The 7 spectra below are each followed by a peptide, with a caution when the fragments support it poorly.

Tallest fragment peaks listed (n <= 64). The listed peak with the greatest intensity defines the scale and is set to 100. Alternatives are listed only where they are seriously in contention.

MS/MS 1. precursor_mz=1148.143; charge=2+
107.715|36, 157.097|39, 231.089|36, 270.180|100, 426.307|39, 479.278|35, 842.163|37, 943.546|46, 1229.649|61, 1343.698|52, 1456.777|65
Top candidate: GVIITGGGALLN(+0.98)GLDQLLAEELK [40%] or GVIITGGGALLNGLDQ(+0.98)LLAEELK [15%]
Precursor neutral mass: 2294.271 Da
Assignments for the leading candidate: 943.55 (y8), 1343.70 (y12), 1456.78 (y13), 157.10 (b2), 270.18 (b3)

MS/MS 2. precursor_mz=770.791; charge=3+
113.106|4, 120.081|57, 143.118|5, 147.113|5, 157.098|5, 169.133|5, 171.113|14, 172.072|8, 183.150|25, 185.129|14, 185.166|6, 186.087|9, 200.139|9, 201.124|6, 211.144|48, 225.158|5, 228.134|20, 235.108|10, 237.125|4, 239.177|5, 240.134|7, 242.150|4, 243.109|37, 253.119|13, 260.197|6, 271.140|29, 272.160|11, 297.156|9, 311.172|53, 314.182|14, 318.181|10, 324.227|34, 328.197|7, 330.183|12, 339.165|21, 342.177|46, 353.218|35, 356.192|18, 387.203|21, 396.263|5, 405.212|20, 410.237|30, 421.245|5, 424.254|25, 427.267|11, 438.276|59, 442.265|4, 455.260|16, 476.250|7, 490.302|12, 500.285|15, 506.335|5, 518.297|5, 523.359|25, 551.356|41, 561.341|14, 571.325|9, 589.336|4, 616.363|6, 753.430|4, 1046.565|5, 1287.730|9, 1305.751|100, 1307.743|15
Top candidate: VGNALPLINIPVGTVVHNIELK [90%]
PTMs: none; Precursor neutral mass: 2309.351 Da; Order not fixed by the main ion series: V1-G2, P6-I10, P11-V16, N18-E20
Assignments: 147.11 (y1), 260.20 (y2), 616.36 (y5), 753.43 (y6), 1305.75 (y12), 157.10 (b2), 271.14 (b3), 342.18 (b4), 455.26 (b5), 518.30 (y9-NH3(2+)), 1287.73 (y12-H2O), 314.18 (a4), 427.27 (a5), 243.11 (int(GNA)), 324.23 (int(LPL)), 356.19 (int(GNAL)), 424.25 (int(NIPV)), 551.36 (int(PLINI))

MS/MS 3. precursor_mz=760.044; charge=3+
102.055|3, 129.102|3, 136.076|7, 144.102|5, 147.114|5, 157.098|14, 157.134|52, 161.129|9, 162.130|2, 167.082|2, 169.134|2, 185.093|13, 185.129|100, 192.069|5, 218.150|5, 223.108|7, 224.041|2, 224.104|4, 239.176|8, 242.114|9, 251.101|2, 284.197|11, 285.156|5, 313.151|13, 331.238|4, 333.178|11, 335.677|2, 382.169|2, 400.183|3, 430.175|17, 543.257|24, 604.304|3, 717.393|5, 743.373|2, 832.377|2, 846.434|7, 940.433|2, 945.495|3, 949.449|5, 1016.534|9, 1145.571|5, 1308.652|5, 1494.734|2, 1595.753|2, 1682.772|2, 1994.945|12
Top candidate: no reliable match
Precursor neutral mass: 2277.110 Da

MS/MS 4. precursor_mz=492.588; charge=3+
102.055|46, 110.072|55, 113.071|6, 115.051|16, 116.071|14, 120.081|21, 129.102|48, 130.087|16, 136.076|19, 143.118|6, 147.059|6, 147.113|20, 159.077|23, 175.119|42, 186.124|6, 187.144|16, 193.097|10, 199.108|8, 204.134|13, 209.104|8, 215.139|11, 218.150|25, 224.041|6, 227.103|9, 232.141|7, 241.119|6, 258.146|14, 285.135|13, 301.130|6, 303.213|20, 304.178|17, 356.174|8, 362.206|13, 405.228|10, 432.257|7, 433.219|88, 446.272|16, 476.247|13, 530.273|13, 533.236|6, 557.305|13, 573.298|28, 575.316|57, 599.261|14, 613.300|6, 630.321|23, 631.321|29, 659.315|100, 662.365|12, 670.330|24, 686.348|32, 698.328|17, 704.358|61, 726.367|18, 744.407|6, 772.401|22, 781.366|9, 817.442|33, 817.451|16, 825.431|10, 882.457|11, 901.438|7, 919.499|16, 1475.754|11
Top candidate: RFEPELEE(+14.02)EKR [45%] or RFEPELEEE(+14.02)KR [45%]
Precursor neutral mass: 1474.742 Da
Assignments for the leading candidate: 175.12 (y1), 303.21 (y2), 432.26 (y3), 575.32 (y4), 704.36 (y5), 817.44 (y6), 304.18 (b2), 433.22 (b3), 530.27 (b4), 659.32 (b5), 772.40 (b6), 901.44 (b7), 557.31 (y4-H2O), 686.35 (y5-H2O), 405.23 (a3), 631.32 (a5), 744.41 (a6), 1475.75 (p), 199.11 (int(EP-CO)), 227.10 (int(EP)), 258.15 (int(EK)), 102.06 (immonium E), 120.08 (immonium F)

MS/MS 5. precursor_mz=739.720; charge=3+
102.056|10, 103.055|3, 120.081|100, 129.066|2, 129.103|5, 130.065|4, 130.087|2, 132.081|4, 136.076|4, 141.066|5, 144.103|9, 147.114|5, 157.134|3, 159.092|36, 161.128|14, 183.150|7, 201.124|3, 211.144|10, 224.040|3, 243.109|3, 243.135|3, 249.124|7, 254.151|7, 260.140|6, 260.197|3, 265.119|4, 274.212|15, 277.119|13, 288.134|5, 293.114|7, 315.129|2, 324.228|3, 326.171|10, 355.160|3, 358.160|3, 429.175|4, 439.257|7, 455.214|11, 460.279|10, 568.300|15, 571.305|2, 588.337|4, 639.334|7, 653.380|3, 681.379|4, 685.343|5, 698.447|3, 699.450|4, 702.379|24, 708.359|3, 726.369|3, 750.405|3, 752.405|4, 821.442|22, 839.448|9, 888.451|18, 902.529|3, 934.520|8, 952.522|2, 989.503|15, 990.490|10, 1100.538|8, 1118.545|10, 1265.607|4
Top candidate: LPLDEIASIFETWNQGE(+14.02)LK [85%]
PTMs: methylation on E17; Precursor neutral mass: 2216.138 Da; Order not fixed by the main ion series: L1-P2, G16-E17
Assignments: 147.11 (y1), 260.20 (y2), 460.28 (y4), 588.34 (y5), 702.38 (y6), 888.45 (y7), 989.50 (y8), 1118.55 (y9), 1265.61 (y10), 211.14 (b2), 324.23 (b3), 439.26 (b4), 568.30 (b5), 681.38 (b6), 752.41 (b7), 839.45 (b8), 952.52 (b9), 129.10 (y1-H2O), 130.09 (y1-NH3), 571.31 (y5-NH3), 685.34 (y6-NH3), 1100.54 (y9-H2O), 821.44 (b8-H2O), 934.52 (b9-H2O), 183.15 (a2), 201.12 (int(SI)), 243.11 (int(NQ)), 243.14 (int(EI)), 249.12 (int(FE-CO)), 260.14 (int(TW-CO)), 277.12 (int(FE)), 288.13 (int(TW)), 326.17 (int(PLD)), 358.16 (int(LDE)), 455.21 (int(PLDE)), 639.33 (int(PLDEIA)), 102.06 (immonium E), 120.08 (immonium F), 159.09 (immonium W)

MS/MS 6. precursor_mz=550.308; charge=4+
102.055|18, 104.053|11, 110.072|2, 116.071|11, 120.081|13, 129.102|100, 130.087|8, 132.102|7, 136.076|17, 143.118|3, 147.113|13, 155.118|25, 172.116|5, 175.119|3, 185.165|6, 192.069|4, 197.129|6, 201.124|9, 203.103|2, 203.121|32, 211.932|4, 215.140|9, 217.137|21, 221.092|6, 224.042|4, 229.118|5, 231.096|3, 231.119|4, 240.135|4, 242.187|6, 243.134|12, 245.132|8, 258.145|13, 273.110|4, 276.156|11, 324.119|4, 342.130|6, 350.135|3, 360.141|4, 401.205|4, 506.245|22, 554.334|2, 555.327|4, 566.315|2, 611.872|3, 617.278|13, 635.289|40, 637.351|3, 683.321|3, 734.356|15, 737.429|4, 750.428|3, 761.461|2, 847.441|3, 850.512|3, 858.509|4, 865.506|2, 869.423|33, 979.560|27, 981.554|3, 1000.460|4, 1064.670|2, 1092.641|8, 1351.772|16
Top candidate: MLKPLGDRVVIELVESE(+14.02)EK [85%]
PTMs: methylation on E17; Precursor neutral mass: 2197.203 Da; Order not fixed by the main ion series: M1-L2, K3-V10, S16-E17
Assignments: 147.11 (y1), 276.16 (y2), 506.25 (y4), 635.29 (y5), 734.36 (y6), 847.44 (y7), 245.13 (b2), 555.33 (b10(2+)), 611.87 (b11(2+)), 1351.77 (b12), 129.10 (y1-H2O), 130.09 (y1-NH3), 258.15 (y2-H2O), 401.21 (y3-H2O), 617.28 (y5-H2O), 217.14 (a2), 342.13 (int(ESE(+14.02)-H2O)), 360.14 (int(ESE(+14.02))), 102.06 (immonium E), 104.05 (immonium M)

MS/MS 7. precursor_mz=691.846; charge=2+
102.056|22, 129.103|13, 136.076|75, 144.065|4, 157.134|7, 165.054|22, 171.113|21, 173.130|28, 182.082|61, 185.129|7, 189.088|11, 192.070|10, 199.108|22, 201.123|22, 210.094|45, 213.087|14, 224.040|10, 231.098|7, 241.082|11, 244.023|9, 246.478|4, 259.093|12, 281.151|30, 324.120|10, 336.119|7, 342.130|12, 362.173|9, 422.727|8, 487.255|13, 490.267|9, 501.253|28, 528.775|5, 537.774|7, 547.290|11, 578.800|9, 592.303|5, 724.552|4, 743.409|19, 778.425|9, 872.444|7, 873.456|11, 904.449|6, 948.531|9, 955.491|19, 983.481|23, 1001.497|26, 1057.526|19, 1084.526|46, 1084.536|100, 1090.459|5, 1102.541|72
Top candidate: TPYKGPVEETVY [99%]
PTMs: none; Precursor neutral mass: 1381.677 Da; Order not fixed by the main ion series: T1-P2, P6-V7
Assignments: 182.08 (y1), 281.15 (y2), 199.11 (b2), 362.17 (b3), 490.27 (b4), 547.29 (b5), 743.41 (b7), 872.44 (b8), 1001.50 (b9), 501.25 (b9(2+)), 1102.54 (b10), 983.48 (b9-H2O), 1084.53 (b10-H2O), 592.30 (b11-H2O(2+)), 171.11 (a2), 173.13 (int(TV-CO)), 201.12 (int(TV)), 213.09 (int(ET-H2O)), 231.10 (int(ET)), 241.08 (int(EE-H2O)), 259.09 (int(EE)), 102.06 (immonium E), 136.08 (immonium Y)

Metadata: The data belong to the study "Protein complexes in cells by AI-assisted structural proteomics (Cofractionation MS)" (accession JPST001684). The sample under study is from Bacillus subtilis subsp. subtilis str. 168. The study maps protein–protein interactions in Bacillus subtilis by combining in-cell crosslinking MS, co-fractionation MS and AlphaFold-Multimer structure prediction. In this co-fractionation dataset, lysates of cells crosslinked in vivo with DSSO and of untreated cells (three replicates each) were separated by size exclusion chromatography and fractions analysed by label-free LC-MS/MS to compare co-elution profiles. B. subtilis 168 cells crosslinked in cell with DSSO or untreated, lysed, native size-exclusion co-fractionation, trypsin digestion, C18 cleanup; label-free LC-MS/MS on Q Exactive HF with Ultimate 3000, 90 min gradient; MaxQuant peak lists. Proteins were digested with trypsin.